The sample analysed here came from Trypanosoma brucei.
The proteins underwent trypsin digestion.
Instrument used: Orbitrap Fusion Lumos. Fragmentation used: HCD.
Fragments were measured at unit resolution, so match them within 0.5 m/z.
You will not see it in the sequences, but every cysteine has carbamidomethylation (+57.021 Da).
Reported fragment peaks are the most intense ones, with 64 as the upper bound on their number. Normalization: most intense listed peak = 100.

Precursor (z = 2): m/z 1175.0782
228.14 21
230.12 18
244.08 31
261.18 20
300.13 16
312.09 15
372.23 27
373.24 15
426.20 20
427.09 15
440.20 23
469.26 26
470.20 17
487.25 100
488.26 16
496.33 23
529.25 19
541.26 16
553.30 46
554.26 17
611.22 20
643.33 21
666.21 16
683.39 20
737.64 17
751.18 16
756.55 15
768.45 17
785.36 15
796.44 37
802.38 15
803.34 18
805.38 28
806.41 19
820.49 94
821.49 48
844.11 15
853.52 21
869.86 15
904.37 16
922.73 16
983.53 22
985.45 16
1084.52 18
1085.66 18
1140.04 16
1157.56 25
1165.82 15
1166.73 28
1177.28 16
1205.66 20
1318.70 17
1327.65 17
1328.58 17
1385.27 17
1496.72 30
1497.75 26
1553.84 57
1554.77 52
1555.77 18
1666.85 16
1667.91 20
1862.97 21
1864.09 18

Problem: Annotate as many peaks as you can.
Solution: 244.08 b2, 261.18 y2, 372.23 b3, 469.26 b4-H2O, 487.25 b4, 488.26 b4+i, 553.30 y4, 554.26 y4+i, 666.21 b6-NH3 or y5, 683.39 b6, 768.45 a7, 796.44 b7, 802.38 y7-H2O, 803.34 y7-NH3, 820.49 y7, 821.49 y7+i, 853.52 b8, 983.53 y8, 1084.52 y9, 1496.72 y12, 1497.75 y12+i, 1553.84 y13, 1554.77 y13+i, 1666.85 y14, 1667.91 y14+i, 1862.97 y16, 1864.09 y16+i

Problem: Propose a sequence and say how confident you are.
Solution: DQKDPVIGPEWTYPGIYENK (0.99)

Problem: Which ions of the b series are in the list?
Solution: b2, b3, b4, b6, b7 and b8.